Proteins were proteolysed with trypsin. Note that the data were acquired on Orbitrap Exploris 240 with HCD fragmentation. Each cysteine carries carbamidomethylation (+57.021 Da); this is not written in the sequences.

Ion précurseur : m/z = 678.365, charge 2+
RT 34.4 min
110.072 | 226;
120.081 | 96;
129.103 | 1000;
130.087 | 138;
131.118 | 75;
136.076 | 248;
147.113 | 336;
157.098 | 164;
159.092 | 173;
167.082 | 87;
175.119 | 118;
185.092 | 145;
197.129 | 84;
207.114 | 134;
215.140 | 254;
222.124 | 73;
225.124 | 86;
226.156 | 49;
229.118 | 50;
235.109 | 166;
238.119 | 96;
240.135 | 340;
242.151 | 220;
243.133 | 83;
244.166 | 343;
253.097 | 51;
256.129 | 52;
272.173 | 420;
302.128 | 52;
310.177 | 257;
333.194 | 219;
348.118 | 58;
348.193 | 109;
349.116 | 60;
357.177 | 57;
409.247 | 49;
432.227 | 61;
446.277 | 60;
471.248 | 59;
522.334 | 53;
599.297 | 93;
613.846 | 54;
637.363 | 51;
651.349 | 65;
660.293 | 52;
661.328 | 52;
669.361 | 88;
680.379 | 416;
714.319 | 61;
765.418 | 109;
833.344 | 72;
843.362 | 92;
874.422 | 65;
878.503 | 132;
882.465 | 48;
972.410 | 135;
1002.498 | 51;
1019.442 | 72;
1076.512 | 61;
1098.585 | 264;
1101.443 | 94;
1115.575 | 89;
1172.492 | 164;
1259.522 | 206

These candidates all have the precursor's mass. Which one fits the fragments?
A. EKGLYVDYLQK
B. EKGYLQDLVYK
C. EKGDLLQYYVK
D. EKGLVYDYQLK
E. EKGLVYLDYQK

B, sequence EKGYLQDLVYK. Matches (b and y ions) = 4 for A, 9 for B, 4 for C, 3 for D and 3 for E.

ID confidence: 99%
Annotated peaks: y1 +K (147.113); y2 +Y (310.177); y3 +V (409.247); y4 +L (522.334); y5 +D (637.363); y6 +Q (765.418); y7 +L (878.503); y9 +GY (1098.585); y10^2+ +K (613.846); y1-H2O (129.103); y1-NH3 (130.087); b2-H2O (240.135); precursor-H2O^2+ (669.361); int(LQD) (357.177); immonium Y (136.076)